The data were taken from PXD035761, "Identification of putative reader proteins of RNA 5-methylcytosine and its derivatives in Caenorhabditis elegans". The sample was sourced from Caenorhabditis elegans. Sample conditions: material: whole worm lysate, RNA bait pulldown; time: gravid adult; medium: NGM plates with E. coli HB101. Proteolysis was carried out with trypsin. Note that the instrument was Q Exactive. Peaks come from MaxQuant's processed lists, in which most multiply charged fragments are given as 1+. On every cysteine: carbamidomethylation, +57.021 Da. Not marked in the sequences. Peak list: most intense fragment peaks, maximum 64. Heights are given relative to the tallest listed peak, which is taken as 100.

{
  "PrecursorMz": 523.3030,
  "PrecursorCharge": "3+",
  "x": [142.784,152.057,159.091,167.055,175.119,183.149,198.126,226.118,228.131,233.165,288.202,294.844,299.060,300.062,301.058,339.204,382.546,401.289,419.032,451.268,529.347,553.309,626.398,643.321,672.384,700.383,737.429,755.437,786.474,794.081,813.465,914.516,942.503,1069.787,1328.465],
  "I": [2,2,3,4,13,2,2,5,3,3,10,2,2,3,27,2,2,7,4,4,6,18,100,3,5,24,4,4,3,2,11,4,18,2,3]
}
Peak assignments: 175.119 is y1, 226.118 is int PQ, 288.202 is y2, 339.204 is int PQI, 401.289 is y3, 529.347 is y4, 553.309 is b5, 626.398 is y5, 672.384 is a6, 700.383 is b6, 737.429 is y6-H2O, 755.437 is y6, 813.465 is b7, 942.503 is b8
ID: GRPLEFLEPQILR
Reliability: near certain
Mods: none
Formula: C72H118N20O19
Calculated monoisotopic mass: 1566.8882 Da
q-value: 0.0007
Precursor neutral mass: 1566.887 Da
Cleavage: one end was not made by the enzyme
Order taken from the database: G1-E5